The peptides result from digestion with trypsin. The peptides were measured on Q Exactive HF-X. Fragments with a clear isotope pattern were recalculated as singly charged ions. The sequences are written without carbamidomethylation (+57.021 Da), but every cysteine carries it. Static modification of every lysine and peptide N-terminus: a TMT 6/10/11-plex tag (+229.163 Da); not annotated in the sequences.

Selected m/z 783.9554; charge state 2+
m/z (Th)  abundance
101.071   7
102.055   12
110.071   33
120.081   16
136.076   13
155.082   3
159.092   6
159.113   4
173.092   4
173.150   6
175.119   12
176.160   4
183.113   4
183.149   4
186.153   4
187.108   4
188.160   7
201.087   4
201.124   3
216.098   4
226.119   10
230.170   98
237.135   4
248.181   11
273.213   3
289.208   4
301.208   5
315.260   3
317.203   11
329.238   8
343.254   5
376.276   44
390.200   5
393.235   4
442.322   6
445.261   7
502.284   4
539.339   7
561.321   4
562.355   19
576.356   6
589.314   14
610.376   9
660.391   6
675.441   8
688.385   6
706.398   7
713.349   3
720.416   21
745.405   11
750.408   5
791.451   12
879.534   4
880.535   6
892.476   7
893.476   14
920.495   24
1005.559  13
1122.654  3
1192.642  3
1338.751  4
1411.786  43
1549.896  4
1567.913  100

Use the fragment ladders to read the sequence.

Precursor record: m/z 783.9554 | charge 2+ | neutral mass 1565.896 Da.

y ions: C-terminus first, starting mass water plus a proton (19.018):
y1 376.276: +357.258 = K(+229.16)
y2 562.355: +186.079 = W
y3 675.441: +113.086 = L/I
y5 879.534: +204.093 = a gap that could be F + G
y ion 1122.654: +243.120 = a gap that could be G + W, or R + S
Subtracting the last y ion from MH+: 444.25 = a gap that could be N + T, or Q + S, after taking off the terminal +229.16

b ladder from the N-terminus, baseline proton = 1.007:
b1 317.203: +316.196 = S with the terminal +229.16
b2 445.261: +128.058 = Q
b3 502.284: +57.023 = G
b4 589.314: +87.030 = S
b5 688.385: +99.071 = V
b6 745.405: +57.020 = G
b7 892.476: +147.071 = F
b8 1005.559: +113.083 = L/I
From: last b ion; to: whole peptide (MH+ - H2O); difference: 543.33 = a gap that could be K(+229.16) + W

The peptide comes out as SQGSVGFLWK, calculated mass 1565.897 Da. These steps cannot tell L from I.

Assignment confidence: 99%
Marked peaks:
376.276  y1+
562.355  y2+
675.441  y3+
879.534  y5+
1122.654  y8+
317.203  b1+
445.261  b2+
502.284  b3+
589.314  b4+
688.385  b5+
745.405  b6+
892.476  b7+
1005.559  b8+
289.208  a1+
561.321  a4+
660.391  a5+
101.071  imm. Q
120.081  imm. F
159.092  imm. W
230.170  whole tag